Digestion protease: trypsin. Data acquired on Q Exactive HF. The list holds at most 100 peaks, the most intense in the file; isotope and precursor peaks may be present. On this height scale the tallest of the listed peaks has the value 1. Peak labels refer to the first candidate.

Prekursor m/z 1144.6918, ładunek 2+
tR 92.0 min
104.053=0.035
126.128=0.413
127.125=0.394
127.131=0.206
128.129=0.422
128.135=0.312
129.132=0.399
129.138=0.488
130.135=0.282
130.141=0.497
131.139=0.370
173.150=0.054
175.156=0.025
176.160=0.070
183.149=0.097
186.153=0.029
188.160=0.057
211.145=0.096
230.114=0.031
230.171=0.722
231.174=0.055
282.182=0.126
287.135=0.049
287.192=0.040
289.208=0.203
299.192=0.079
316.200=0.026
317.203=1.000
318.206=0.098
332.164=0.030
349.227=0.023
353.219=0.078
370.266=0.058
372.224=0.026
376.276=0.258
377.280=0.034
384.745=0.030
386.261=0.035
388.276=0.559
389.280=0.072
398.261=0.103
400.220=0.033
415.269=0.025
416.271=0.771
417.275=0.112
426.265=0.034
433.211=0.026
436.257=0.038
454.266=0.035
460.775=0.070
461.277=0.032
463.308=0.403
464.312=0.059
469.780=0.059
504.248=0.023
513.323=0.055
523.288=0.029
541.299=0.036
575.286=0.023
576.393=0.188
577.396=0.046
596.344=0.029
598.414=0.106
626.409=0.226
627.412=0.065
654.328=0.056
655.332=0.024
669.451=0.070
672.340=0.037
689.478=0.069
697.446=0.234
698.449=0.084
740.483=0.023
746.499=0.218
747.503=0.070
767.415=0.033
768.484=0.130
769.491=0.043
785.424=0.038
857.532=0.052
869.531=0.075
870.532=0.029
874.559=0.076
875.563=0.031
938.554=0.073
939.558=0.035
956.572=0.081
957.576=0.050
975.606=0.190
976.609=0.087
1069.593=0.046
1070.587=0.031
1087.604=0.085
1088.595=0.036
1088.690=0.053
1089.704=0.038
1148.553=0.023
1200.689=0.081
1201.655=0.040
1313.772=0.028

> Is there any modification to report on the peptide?
Yep: a TMT 6/10/11-plex tag on the N-terminus and a TMT 6/10/11-plex tag on K18.

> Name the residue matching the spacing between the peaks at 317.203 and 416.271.
Spacing 99.068 -> valine (V), residue mass 99.068.

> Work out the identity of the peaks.
104.05  immonium M
126.13  tag reporter
127.13  tag reporter
127.13  tag reporter
128.13  tag reporter
128.14  tag reporter
129.13  tag reporter
129.14  tag reporter
130.14  tag reporter
130.14  tag reporter
131.14  tag reporter
183.15  internal PL-CO
211.15  internal PL
230.11  internal TQ
230.17  tag ion
231.17  tag ion 13C
282.18  internal PLA
287.14  internal TQG
289.21  a1+
317.20  b1+
318.21  b1+ 13C
332.16  internal SML
353.22  internal PLAA
376.28  y1+
377.28  y1+ 13C
388.28  a2+
389.28  a2+ 13C
398.26  b2-H2O+
400.22  internal ITQG
416.27  b2+
417.28  b2+ 13C
433.21  internal TSML
454.27  internal PLAAT
463.31  y2+
464.31  y2+ 13C
513.32  b3+
541.30  internal PLAATS
576.39  y3+
577.40  y3+ 13C
598.41  a4+
626.41  b4+
627.41  b4+ 13C
669.45  a5+
689.48  y4+
697.45  b5+
698.45  b5+ 13C
740.48  a6+
746.50  y5+
747.50  y5+ 13C
768.48  b6+
769.49  b6+ 13C
857.53  y6-NH3+
869.53  b7+
870.53  b7+ 13C
874.56  y6+
875.56  y6+ 13C
938.55  b8-H2O+
939.56  b8-H2O+ 13C
956.57  b8+
957.58  b8+ 13C
975.61  y7+
976.61  y7+ 13C
1069.59  b9-H2O+
1070.59  b9-H2O+ 13C
1087.60  b9+
1088.69  y8+
1200.69  b10+
1313.77  b11+

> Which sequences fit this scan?
[+229.1629]-SVPLAATSMLITQGLISK[+229.1629] (99%)

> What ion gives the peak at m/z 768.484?
m/z 768.484: b6+, the first 6 residues (SVPLAA), charge 1+.

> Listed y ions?
y1, y2, y3, y4, y5, y6, y7 and y8.

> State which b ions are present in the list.
b1, b2, b3, b4, b5, b6, b7, b8, b9, b10 and b11.

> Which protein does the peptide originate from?
OCIA domain-containing protein 1 (Ociad1, Q9CRD0), residues 47 to 64.